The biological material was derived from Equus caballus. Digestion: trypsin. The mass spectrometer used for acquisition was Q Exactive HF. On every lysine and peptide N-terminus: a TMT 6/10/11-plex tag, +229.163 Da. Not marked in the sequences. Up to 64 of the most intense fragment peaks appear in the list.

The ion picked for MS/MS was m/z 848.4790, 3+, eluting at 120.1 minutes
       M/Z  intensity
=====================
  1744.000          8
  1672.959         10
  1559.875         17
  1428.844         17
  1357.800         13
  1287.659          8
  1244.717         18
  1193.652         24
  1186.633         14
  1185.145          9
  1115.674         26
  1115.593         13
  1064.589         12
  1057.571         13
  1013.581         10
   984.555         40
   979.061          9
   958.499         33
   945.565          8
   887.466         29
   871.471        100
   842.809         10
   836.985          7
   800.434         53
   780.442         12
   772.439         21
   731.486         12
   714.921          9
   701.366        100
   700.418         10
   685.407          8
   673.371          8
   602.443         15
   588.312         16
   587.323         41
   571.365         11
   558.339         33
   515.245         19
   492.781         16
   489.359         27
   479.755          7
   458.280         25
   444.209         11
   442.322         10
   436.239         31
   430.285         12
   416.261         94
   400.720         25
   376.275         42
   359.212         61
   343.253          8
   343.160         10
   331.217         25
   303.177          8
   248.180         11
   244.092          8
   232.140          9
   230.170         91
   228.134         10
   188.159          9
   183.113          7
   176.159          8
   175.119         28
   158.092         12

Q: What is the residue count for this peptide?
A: 20 residues in total.

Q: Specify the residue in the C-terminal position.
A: R, arginine.

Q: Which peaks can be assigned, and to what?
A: 175.119: y1; 232.140: y2; 303.177: y3; 416.261: y4; 588.312: y6; 945.565: y7; 1115.674: y9; 558.339: y9 2+; 1244.717: y10; 1357.800: y11; 1428.844: y12; 714.921: y12 2+; 1559.875: y13; 780.442: y13 2+; 1672.959: y14; 836.985: y14 2+; 1744.000: y15; 979.061: y17 2+; 359.212: b1; 458.280: b2; 587.323: b3; 701.366: b4; 800.434: b5; 871.471: b6; 984.555: b7; 1115.593: b8; 1186.633: b9; 1064.589: b16 2+; 158.092: y1-NH3; 331.217: a1; 430.285: a2; 673.371: a4; 772.439: a5; 842.809: prec-NH3 3+; 244.092: internal-EN; 343.160: internal-VEN; 230.170: tag ion

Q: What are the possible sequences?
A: EVENVAIMALEGLKGDLAGR
Estimated probability: 99%

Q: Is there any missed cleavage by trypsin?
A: Yes, 1; the enzyme did not cut after K14.

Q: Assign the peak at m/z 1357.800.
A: At m/z 1357.800 the ion is y11, which denotes the last 11 residues (LEGLKGDLAGR), charge 1+.

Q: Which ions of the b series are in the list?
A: b1, b2, b3, b4, b5, b6, b7, b8, b9 and b16.